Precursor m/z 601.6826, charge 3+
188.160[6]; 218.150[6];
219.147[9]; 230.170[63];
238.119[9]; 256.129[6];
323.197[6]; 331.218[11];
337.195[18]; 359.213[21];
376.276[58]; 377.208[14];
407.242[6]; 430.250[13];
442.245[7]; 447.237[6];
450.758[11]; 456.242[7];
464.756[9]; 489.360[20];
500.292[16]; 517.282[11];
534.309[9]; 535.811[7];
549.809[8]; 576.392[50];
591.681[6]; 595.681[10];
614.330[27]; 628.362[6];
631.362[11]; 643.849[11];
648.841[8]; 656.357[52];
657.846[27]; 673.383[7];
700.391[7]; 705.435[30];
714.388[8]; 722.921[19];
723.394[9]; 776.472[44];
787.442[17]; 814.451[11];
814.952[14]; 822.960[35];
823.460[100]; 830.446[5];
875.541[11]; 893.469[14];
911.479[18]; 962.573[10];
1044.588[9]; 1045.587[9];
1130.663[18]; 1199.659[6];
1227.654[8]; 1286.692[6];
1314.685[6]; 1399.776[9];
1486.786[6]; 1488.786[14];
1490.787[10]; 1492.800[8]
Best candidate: [+229.1629]-EASRPASVAESIK[+229.1629]
Assignment confidence: 99%
Modifications: a TMT 6/10/11-plex tag on the N-terminus and a TMT 6/10/11-plex tag on K13
Precursor mass error: -2.4 ppm
From protein: Microtubule-associated protein futsch (futsch, Q9W596)
Order not shown by the fragments: P5-A6
Fragment assignments:
188.160[6] (unknown); 218.150[6] (unknown);
219.147[9] (unknown); 230.170[63] (tag ion);
238.119[9] (PAS-H2O internal); 256.129[6] (PAS internal);
323.197[6] (unknown); 331.218[11] (a1);
337.195[18] (b4++); 359.213[21] (b1);
376.276[58] (y1); 377.208[14] (b5-NH3++);
407.242[6] (unknown); 430.250[13] (b2);
442.245[7] (unknown); 447.237[6] (unknown);
450.758[11] (unknown); 456.242[7] (b7-NH3++);
464.756[9] (b7++); 489.360[20] (y2);
500.292[16] (unknown); 517.282[11] (b3);
534.309[9] (unknown); 535.811[7] (unknown);
549.809[8] (b9++); 576.392[50] (y3);
591.681[6] (unknown); 595.681[10] (precursor-H2O+++);
614.330[27] (b10++); 628.362[6] (unknown);
631.362[11] (unknown); 643.849[11] (unknown);
648.841[8] (b11-H2O++); 656.357[52] (b4-NH3);
657.846[27] (b11++); 673.383[7] (b4);
700.391[7] (unknown); 705.435[30] (y4);
714.388[8] (b12++); 722.921[19] (y12++);
723.394[9] (unknown); 776.472[44] (y5);
787.442[17] (unknown); 814.451[11] (unknown);
814.952[14] (unknown); 822.960[35] (unknown);
823.460[100] (b6-H2O); 830.446[5] (unknown);
875.541[11] (y6); 893.469[14] (unknown);
911.479[18] (b7-NH3); 962.573[10] (y7);
1044.588[9] (unknown); 1045.587[9] (unknown);
1130.663[18] (y9); 1199.659[6] (a10);
1227.654[8] (b10); 1286.692[6] (a11);
1314.685[6] (b11); 1399.776[9] (unknown);
1486.786[6] (unknown); 1488.786[14] (unknown);
1490.787[10] (unknown); 1492.800[8] (unknown)

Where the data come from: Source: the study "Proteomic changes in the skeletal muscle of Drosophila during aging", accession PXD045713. Organism of origin: Drosophila melanogaster. Sample details: run type: fraction series; strain: w1118; material: thorax (skeletal muscle), male; mixed conditions: age 1 week and 8 weeks; fraction: 11. Proteins were proteolysed with trypsin. Tandem mass spectra were obtained on Orbitrap Fusion by means of HCD fragmentation.